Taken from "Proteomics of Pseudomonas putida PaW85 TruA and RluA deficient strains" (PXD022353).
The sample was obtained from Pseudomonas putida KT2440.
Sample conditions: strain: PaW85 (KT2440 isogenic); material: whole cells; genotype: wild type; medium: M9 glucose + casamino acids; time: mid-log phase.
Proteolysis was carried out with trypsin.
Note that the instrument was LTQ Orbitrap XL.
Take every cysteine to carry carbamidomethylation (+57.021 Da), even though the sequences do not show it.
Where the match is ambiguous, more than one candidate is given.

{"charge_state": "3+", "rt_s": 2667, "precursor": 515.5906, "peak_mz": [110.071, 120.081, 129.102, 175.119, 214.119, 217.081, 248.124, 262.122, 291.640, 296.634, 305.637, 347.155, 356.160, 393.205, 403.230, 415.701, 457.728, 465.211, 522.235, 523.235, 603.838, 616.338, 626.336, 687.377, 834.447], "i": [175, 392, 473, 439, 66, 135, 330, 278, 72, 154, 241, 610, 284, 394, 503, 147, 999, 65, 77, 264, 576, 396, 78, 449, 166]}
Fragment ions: 403.230 (y5) | 616.338 (y7) | 687.377 (y8) | 834.447 (y9) | 523.235 (b5) | 262.122 (b5(2+)) | 305.637 (b6(2+)) | 356.160 (b7(2+)) | 465.211 (b9(2+)) | 522.235 (b10(2+)) | 129.102 (y1-18) | 296.634 (b6-18(2+)) | 347.155 (b7-18(2+)) | 214.119 (NV internal) | 110.071 (imm H) | 120.081 (imm F)
Suggested sequence: GGRDHSTFANVGAGAK
Match probability: 0.90
Modifications: none; Precursor mass error: +0.5 ppm; Intensity explained: 59%; Cleavages seen: 7 of 15; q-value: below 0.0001; From protein: Outer membrane porin F (oprF, Q88L46); Position in protein: 125-140; Measured neutral mass: 1543.750 Da